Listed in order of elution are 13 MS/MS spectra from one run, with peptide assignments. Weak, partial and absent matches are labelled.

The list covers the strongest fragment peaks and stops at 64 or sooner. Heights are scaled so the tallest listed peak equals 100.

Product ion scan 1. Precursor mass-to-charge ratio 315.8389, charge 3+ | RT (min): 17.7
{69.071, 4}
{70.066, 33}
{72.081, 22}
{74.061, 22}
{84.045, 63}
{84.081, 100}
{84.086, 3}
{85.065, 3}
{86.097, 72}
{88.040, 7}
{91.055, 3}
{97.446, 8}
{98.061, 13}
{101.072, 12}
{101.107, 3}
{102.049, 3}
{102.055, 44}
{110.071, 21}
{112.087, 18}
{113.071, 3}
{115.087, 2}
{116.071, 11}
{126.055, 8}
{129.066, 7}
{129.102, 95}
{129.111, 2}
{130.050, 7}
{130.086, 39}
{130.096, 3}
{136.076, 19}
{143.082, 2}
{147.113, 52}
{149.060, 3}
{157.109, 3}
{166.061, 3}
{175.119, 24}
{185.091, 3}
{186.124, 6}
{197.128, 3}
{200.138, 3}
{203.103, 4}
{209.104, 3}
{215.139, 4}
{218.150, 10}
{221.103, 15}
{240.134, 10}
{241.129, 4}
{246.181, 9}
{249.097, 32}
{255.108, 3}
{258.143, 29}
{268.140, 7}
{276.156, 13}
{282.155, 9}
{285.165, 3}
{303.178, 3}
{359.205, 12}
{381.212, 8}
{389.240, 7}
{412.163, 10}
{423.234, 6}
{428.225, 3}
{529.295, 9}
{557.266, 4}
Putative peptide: [Acetyl]-TRQELEK (80%)
Interpreted peaks: [(74.061, "y1 2+"), (84.045, "immonium E-H2O"), (84.081, "immonium K-NH3"), (86.097, "immonium L/I"), (101.072, "immonium Q"), (101.107, "immonium K"), (102.055, "immonium E"), (112.087, "immonium R-NH3"), (116.071, "a1"), (129.102, "y1-H2O"), (130.086, "y1-NH3"), (147.113, "y1"), (258.143, "y2-H2O"), (276.156, "y2"), (282.155, "b2-H2O"), (389.240, "y3"), (428.225, "b3"), (557.266, "b4")]

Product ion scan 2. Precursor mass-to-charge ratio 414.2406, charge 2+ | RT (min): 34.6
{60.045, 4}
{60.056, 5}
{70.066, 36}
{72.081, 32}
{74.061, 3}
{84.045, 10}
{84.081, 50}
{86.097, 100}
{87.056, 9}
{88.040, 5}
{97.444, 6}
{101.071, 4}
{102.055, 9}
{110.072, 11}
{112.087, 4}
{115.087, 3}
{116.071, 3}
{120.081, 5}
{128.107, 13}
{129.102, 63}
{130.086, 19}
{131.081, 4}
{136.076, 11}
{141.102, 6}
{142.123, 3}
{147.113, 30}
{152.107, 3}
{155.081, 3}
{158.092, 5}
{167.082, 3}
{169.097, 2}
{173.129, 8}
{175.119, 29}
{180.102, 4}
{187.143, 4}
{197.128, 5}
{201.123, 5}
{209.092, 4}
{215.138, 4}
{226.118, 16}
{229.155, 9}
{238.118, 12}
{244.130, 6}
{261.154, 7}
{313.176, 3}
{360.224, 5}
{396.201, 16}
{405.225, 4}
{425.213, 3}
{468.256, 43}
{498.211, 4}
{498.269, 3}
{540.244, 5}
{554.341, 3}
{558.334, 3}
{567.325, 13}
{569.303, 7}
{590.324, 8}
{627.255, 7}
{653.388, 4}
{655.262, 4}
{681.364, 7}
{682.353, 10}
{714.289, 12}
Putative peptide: [Delta:H(2)C(2)]-RGLDVNK (70%)
Interpreted peaks: [(72.081, "immonium V"), (84.081, "immonium K-NH3"), (86.097, "immonium L/I"), (87.056, "immonium N"), (88.040, "immonium D"), (112.087, "immonium R-NH3"), (129.102, "y1-H2O"), (130.086, "y1-NH3"), (147.113, "y1"), (226.118, "b4-NH3 2+"), (244.130, "y2-NH3"), (261.154, "y2"), (360.224, "y3"), (468.256, "b4"), (567.325, "b5"), (681.364, "b6")]

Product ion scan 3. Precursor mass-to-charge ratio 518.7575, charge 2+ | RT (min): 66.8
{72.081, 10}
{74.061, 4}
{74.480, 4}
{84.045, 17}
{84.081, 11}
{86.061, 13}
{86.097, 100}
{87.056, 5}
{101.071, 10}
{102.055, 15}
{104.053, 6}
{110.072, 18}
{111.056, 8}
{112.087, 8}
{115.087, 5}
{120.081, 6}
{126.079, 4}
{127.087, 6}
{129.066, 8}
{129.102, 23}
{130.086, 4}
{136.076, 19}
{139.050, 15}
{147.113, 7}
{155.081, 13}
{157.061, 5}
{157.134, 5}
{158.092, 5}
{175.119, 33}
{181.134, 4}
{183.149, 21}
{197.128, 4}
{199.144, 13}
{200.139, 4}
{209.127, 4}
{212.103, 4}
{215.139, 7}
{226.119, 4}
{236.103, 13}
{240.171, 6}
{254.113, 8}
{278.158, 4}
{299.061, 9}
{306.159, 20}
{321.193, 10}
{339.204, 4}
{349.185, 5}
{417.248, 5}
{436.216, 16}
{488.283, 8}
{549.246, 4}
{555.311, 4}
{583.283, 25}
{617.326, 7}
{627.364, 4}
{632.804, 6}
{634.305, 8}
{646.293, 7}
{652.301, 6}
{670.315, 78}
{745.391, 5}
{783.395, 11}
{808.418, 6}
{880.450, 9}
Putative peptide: [Acetyl]-GGPISFSSSR (80%)
Interpreted peaks: [(86.097, "immonium L/I"), (112.087, "immonium R-NH3"), (120.081, "immonium F"), (127.087, "internal-GP-CO"), (129.066, "a2"), (139.050, "b2-H2O"), (155.081, "internal-GP"), (157.061, "b2"), (158.092, "y1-NH3"), (175.119, "y1"), (226.119, "a3"), (236.103, "b3-H2O"), (254.113, "b3"), (349.185, "y3"), (436.216, "y4"), (583.283, "y5"), (652.301, "y6-H2O"), (670.315, "y6"), (783.395, "y7"), (880.450, "y8")]

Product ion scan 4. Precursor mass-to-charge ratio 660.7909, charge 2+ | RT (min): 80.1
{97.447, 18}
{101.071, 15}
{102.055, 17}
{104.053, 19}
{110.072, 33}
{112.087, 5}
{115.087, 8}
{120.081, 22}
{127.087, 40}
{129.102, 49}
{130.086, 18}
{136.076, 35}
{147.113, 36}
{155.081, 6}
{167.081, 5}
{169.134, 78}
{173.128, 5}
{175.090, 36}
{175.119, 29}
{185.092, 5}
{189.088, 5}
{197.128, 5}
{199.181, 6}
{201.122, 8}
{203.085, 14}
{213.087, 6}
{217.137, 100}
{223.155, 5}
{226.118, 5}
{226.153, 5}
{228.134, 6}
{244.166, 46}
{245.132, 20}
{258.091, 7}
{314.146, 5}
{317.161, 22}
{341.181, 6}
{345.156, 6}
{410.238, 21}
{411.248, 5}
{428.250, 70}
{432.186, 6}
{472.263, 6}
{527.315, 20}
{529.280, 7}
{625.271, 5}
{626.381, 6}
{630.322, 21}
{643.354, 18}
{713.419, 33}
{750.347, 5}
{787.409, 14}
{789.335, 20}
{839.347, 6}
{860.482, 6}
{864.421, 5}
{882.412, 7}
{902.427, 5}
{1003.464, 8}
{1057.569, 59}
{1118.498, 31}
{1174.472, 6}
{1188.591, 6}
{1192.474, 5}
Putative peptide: AMDTLGVEYGDK plus a sodium ion in place of a proton (+21.982 Da), site not determined (90%)
Protein: Guanine nucleotide-binding protein G(o) subunit alpha (Gnao1, P18872); Location: 87-98
Interpreted peaks: [(104.053, "immonium M"), (129.102, "y1-H2O"), (130.086, "y1-NH3"), (136.076, "immonium Y"), (147.113, "y1"), (175.090, "a2"), (203.085, "b2"), (625.271, "y11 2+"), (789.335, "y7"), (839.347, "b8"), (902.427, "y8"), (1003.464, "y9"), (1118.498, "y10"), (1174.472, "b11")]

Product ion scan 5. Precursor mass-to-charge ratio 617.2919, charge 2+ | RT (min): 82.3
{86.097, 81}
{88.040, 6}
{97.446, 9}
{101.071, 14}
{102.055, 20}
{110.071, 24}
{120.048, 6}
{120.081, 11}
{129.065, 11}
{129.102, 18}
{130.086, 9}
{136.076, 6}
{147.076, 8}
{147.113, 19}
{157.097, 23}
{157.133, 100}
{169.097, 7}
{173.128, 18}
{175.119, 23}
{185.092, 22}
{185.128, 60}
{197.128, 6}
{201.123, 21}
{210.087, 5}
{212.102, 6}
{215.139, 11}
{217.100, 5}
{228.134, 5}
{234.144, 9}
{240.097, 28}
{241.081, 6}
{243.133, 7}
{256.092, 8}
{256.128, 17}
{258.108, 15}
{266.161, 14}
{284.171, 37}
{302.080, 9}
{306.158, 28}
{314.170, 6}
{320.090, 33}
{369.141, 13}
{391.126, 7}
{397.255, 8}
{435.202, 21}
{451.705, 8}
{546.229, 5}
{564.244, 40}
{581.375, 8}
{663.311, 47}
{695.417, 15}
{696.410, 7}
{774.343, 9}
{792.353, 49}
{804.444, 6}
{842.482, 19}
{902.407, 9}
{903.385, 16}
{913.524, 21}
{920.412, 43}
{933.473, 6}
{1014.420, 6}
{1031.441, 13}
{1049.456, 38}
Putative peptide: ALEQQ[Deamidated]VEEMR (99%)
Calculated monoisotopic mass: 1232.5707 Da; Protein: Myosin-10 (Myh10, Q61879); Location: 1536-1545
Interpreted peaks: [(86.097, "immonium L/I"), (101.071, "immonium Q"), (102.055, "immonium E"), (157.133, "a2"), (175.119, "y1"), (185.128, "b2"), (215.139, "internal-LE-CO"), (240.097, "internal-EQ-H2O"), (243.133, "internal-LE"), (258.108, "internal-EQ"), (306.158, "y2"), (314.170, "b3"), (435.202, "y3"), (451.705, "y7-H2O 2+"), (546.229, "y4-H2O"), (564.244, "y4"), (663.311, "y5"), (774.343, "y6-H2O"), (792.353, "y6"), (902.407, "y7-H2O"), (903.385, "y7-NH3"), (920.412, "y7"), (1031.441, "y8-H2O"), (1049.456, "y8")]

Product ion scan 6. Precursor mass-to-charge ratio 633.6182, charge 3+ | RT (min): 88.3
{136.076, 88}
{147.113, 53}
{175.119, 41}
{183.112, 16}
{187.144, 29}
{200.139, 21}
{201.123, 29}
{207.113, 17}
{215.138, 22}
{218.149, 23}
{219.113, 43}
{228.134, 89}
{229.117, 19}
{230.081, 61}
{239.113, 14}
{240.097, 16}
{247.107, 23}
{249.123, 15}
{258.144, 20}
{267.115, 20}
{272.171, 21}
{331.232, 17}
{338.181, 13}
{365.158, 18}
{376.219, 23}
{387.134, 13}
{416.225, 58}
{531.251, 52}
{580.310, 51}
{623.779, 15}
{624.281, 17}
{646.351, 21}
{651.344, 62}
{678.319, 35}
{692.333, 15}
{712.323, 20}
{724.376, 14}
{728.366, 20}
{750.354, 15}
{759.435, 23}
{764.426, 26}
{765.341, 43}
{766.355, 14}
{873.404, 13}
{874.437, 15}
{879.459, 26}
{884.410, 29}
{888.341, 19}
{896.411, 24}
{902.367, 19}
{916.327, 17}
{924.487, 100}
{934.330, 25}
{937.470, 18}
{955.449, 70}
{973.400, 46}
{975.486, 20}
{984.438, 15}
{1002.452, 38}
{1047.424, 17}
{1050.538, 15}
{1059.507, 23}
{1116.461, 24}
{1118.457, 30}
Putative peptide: EALHTTGYEMSFN[Deamidated]GSPR as its M+1 isotope (70%)
Interpreted peaks: [(136.076, "immonium Y"), (175.119, "y1"), (272.171, "y2"), (416.225, "y4"), (531.251, "y5"), (678.319, "y6"), (692.333, "b7-H2O"), (873.404, "b8"), (984.438, "b9-H2O"), (1002.452, "b9")]

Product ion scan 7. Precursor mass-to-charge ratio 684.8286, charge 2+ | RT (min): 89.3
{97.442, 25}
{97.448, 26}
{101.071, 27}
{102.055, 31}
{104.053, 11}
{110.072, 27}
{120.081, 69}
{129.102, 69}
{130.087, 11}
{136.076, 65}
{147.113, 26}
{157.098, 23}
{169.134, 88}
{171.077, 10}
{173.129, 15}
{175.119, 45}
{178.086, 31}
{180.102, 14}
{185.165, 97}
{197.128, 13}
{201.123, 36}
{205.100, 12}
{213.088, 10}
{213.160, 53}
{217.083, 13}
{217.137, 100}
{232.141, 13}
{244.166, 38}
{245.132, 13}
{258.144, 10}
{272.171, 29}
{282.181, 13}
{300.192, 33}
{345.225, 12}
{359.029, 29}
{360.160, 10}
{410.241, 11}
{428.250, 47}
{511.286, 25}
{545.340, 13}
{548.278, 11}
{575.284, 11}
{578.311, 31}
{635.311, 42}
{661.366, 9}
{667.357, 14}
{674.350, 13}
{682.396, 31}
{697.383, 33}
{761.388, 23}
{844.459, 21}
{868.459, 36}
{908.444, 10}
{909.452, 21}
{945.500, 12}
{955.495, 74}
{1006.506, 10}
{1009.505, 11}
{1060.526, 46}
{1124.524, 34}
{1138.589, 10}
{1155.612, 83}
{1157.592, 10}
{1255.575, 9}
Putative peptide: IMN[Deamidated]TFSVM[Oxidation]PSPK (99%)
Calculated monoisotopic mass: 1367.6465 Da
Interpreted peaks: [(104.053, "immonium M"), (120.081, "immonium F"), (129.102, "y1-H2O"), (130.087, "y1-NH3"), (147.113, "y1"), (217.137, "a2"), (244.166, "y2"), (245.132, "b2"), (360.160, "b3"), (410.241, "y4-H2O"), (428.250, "y4"), (511.286, "y5-CH4SO"), (575.284, "y5"), (674.350, "y6"), (697.383, "y7-CH4SO"), (761.388, "y7"), (844.459, "y8-CH4SO"), (908.444, "y8"), (945.500, "y9-CH4SO"), (1009.505, "y9"), (1060.526, "y10-CH4SO"), (1124.524, "y10"), (1255.575, "y11")]

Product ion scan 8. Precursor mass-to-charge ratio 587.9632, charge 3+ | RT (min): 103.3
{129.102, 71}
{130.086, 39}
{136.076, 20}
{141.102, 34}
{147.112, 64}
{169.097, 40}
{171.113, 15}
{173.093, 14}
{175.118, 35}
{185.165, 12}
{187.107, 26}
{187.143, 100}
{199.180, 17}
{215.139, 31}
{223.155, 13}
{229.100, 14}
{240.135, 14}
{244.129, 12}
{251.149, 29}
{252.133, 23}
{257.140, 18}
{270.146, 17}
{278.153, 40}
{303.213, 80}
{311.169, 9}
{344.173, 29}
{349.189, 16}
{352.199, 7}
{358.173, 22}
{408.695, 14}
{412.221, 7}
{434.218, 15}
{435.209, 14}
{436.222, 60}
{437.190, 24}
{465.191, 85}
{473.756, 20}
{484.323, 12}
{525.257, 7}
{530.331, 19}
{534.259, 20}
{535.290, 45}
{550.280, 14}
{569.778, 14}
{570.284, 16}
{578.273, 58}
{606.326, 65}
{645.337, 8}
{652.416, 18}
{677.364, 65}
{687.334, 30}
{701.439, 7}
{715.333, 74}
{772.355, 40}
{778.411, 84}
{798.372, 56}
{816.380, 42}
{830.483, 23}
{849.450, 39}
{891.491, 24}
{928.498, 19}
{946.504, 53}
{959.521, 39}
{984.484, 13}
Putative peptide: C[Pyro-carbamidomethyl]AIHLHTPATAAVSAMK (70%)
Interpreted peaks: [(129.102, "y1-H2O"), (130.086, "y1-NH3"), (141.102, "internal-PA-CO"), (147.112, "y1"), (169.097, "internal-PA"), (171.113, "internal-AV"), (173.093, "internal-AT"), (187.107, "internal-VS"), (223.155, "internal-IH-CO"), (244.129, "internal-ATA"), (251.149, "internal-IH"), (252.133, "internal-TPA-H2O"), (270.146, "internal-TPA"), (278.153, "y2"), (349.189, "y3"), (352.199, "internal-LHT"), (358.173, "b6 2+"), (408.695, "b7 2+"), (412.221, "internal-PATAA"), (436.222, "y4"), (465.191, "b4"), (473.756, "y10 2+"), (534.259, "b10-H2O 2+"), (535.290, "y5"), (550.280, "a5"), (569.778, "b11-H2O 2+"), (570.284, "b11-H2O 2+ M+1"), (578.273, "b5"), (606.326, "y6"), (677.364, "y7"), (715.333, "b6"), (778.411, "y8"), (798.372, "b7-H2O"), (816.380, "b7"), (849.450, "y9"), (928.498, "y10-H2O"), (946.504, "y10")]

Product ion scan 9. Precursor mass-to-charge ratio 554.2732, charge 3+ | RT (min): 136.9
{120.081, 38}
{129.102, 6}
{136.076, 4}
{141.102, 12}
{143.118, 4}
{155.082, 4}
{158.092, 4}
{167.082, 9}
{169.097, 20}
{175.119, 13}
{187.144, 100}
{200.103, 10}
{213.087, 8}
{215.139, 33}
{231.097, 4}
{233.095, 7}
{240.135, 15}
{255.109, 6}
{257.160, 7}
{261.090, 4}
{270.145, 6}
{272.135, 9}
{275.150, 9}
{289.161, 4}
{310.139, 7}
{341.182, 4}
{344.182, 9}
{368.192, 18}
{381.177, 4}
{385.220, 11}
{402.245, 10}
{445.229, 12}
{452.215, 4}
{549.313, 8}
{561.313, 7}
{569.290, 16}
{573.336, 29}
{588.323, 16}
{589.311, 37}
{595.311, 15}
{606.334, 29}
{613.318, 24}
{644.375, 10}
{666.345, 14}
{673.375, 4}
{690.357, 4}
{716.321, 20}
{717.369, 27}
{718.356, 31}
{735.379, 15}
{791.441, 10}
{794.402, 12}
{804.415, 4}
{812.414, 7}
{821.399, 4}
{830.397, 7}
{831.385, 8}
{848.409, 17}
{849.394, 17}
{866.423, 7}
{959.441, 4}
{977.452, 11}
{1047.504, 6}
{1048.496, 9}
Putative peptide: TLETPAAQ[Ammonia-loss]MEGFLNR (35%); TLETPAAQMEGFLN[Ammonia-loss]R (10%)
The doubt is over which residue is modified.
Interpreted peaks under the best match: [(120.081, "immonium F"), (141.102, "internal-PA-CO"), (158.092, "y1-NH3"), (169.097, "internal-PA"), (175.119, "y1"), (187.144, "a2"), (213.087, "internal-ET-H2O"), (215.139, "b2"), (231.097, "internal-ET"), (233.095, "internal-ME-CO"), (240.135, "internal-PAA"), (261.090, "internal-ME"), (270.145, "internal-TPA"), (272.135, "y2-NH3"), (289.161, "y2"), (341.182, "internal-TPAA"), (344.182, "b3"), (368.192, "y6 2+"), (385.220, "y3-NH3"), (402.245, "y3"), (445.229, "b4"), (549.313, "y4"), (589.311, "y5-NH3"), (595.311, "b6-H2O"), (606.334, "y5"), (613.318, "b6"), (666.345, "b7-H2O"), (717.369, "y6-H2O"), (718.356, "y6-NH3"), (735.379, "y6"), (848.409, "y7-H2O"), (849.394, "y7-NH3"), (866.423, "y7"), (959.441, "y8-H2O"), (977.452, "y8"), (1048.496, "y9")]

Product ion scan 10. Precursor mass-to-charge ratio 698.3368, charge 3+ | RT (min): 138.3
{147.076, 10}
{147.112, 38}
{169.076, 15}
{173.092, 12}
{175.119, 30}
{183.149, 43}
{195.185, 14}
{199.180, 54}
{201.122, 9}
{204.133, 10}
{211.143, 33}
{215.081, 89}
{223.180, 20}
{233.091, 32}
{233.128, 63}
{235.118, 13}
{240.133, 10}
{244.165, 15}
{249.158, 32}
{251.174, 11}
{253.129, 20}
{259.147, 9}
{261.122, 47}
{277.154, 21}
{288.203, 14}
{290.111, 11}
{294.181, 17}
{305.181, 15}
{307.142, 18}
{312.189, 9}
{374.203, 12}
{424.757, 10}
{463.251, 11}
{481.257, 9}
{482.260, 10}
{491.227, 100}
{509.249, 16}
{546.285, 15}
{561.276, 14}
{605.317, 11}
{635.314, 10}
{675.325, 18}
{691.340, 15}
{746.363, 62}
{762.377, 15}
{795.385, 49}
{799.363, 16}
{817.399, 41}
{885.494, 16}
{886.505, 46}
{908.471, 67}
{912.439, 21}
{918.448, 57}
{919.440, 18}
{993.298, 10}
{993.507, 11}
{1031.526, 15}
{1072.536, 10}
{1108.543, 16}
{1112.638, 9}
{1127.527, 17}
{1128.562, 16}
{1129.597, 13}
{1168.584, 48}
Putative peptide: DPTPSMLGLC[Carbamidomethyl]GSLASIPSC[Carbamidomethyl]K as its M+2 isotope (90%)
Calculated monoisotopic mass: 2089.9846 Da; Protein: RUN domain-containing protein 3A (Rundc3a, O08576); Location: 402-421
Interpreted peaks: [(147.112, "y1"), (290.111, "y2-NH3"), (307.142, "y2"), (491.227, "y4"), (675.325, "y13 2+"), (691.340, "y6"), (762.377, "y7"), (799.363, "b8"), (912.439, "b9")]

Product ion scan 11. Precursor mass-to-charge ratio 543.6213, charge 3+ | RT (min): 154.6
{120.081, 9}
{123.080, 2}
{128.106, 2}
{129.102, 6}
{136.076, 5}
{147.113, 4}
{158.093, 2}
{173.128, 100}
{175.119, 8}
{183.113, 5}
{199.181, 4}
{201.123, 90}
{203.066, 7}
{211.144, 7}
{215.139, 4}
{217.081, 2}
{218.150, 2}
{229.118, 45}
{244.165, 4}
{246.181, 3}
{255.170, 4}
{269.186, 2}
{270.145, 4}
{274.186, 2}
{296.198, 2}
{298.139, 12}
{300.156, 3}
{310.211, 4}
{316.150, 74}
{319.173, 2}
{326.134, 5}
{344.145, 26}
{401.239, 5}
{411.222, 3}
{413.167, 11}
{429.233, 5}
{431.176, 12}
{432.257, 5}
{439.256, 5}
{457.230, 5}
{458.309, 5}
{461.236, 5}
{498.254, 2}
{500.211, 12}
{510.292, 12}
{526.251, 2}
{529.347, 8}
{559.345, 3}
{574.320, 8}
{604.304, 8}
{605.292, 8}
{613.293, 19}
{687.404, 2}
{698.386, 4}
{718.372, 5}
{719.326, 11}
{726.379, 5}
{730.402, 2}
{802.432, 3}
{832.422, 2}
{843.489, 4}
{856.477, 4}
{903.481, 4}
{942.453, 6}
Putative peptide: [Delta:H(2)C(2)]-LAVEALSSLDGDLSGR (40%)
Interpreted peaks: [(158.093, "y1-NH3"), (175.119, "y1"), (211.144, "b2"), (310.211, "b3"), (319.173, "y3"), (432.257, "y4"), (439.256, "b4"), (510.292, "b5"), (604.304, "y6"), (719.326, "y7"), (832.422, "y8")]

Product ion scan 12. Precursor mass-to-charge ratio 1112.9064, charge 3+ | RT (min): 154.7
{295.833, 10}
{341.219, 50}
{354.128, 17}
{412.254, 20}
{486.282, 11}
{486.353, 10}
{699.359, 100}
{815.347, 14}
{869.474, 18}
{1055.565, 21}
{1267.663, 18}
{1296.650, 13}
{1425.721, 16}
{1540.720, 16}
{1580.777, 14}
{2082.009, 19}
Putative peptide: NILAVSFAPLVQPSKNDN[Deamidated]GTPDSVGLPPC[Carbamidomethyl]AVR as its M+2 isotope (85%); NILAVSFAPLVQPSKN[Deamidated]DNGTPDSVGLPPC[Carbamidomethyl]AVR as its M+2 isotope (5%)
Calculated monoisotopic mass: 3333.7027 Da; Protein: Protein-L-isoaspartate O-methyltransferase domain-containing protein 1 (Pcmtd1, P59913); Location: 210-241
Interpreted peaks under the best match: [(341.219, "b3"), (412.254, "b4"), (699.359, "y6"), (869.474, "y8"), (1055.565, "y10"), (1267.663, "y12"), (1425.721, "y14"), (1540.720, "y15"), (1580.777, "b31 2+"), (2082.009, "y20")]

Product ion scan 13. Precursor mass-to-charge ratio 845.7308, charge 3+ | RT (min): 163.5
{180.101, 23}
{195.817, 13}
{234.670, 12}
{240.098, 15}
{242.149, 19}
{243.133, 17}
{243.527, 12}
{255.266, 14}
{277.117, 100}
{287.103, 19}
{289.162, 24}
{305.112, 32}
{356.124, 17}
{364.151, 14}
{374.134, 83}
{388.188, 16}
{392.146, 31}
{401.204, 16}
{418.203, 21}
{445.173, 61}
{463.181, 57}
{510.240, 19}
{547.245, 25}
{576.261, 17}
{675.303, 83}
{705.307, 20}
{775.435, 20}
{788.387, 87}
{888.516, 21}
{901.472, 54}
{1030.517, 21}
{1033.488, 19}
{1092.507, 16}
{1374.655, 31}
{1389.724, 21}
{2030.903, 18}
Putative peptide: [Acetyl]-DFSALESQLQDTQELLQEENR (90%)
Calculated monoisotopic mass: 2534.1773 Da; Protein: Myosin-9 (Myh9, Q8VDD5); Location: 1302-1322
Interpreted peaks: [(242.149, "internal-QL"), (243.133, "internal-LE"), (277.117, "a2"), (287.103, "b2-H2O"), (289.162, "y2"), (305.112, "b2"), (364.151, "a3"), (374.134, "b3-H2O"), (392.146, "b3"), (401.204, "internal-SALE"), (418.203, "y3"), (445.173, "b4-H2O"), (463.181, "b4"), (547.245, "y4"), (576.261, "b5"), (675.303, "y5"), (705.307, "b6"), (788.387, "y6"), (901.472, "y7"), (1030.517, "y8"), (1033.488, "b9"), (1374.655, "y11")]

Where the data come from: Organism: Mus musculus. Conditions of this sample: material: whole brain lysate immunoprecipitate; treatment: anti-Gαo IP, GTPγS; dose: 100 µM nucleotide; extract: gel plug in-gel tryptic digest. The digest was prepared with trypsin. Run on Q Exactive Plus, fragmented with HCD.